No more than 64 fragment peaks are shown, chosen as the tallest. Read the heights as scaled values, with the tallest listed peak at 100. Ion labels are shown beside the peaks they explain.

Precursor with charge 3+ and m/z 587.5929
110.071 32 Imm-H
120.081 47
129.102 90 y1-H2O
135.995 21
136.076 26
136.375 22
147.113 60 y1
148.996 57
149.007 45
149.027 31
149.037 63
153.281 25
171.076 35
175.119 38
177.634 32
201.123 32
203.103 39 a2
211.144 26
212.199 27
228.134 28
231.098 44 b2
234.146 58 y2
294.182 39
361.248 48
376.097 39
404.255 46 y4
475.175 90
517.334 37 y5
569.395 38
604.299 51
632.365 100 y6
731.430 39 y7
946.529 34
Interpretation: TEPHDSDC[Carboxymethyl]SVDLGISK
Confidence in the match: probable, 90%
Close rivals: -
Modified residues: carboxymethylation on C8
Elemental formula: C71H113N19O31S
Protein match: Erbin (ERBIN, Q96RT1)
Observed mass: 1759.757 Da

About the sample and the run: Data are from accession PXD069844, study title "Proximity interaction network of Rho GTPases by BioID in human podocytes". Sample species: Homo sapiens. Recorded for this sample: material: immortalized podocytes, streptavidin pulldown. Digest: trypsin. These spectra were measured on Orbitrap Fusion.